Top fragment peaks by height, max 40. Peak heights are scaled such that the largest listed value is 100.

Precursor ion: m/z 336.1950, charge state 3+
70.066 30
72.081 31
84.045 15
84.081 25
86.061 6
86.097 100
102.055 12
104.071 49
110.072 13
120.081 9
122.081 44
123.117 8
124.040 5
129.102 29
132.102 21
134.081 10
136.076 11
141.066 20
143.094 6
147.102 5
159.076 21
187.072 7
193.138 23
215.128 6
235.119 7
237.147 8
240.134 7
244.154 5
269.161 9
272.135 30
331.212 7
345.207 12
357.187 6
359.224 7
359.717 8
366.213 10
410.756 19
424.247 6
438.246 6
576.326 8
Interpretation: RDQKLPHL, 0.80; or RSPTKAPHL, 0.05; or something else, 0.15
More than one peptide fits the precursor and some of the fragments.
Fragment ions (best match): immonium L/I (86.097); b2 (272.135); immonium P (70.066); immonium K-NH3 (84.081); y1 (132.102); immonium Q-NH3 (84.045); immonium H (110.072); y3 (366.213); y2 (269.161); y6-NH3++ (359.717); b7++ (438.246)

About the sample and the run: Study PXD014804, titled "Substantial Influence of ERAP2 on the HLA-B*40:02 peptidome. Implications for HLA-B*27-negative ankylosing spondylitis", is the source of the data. Sampled organism(s): Homo sapiens. Conditions of this sample: strain: HMy2.C1R transfected with HLA-B*40:02; material: B lymphoblastoid cells; extract: HLA class I-bound peptides (W6/32 immunoaffinity, acid elution). The peptides under study were measured in the absence of a protease digestion step. Acquisition details: instrument Q Exactive, fragmentation HCD.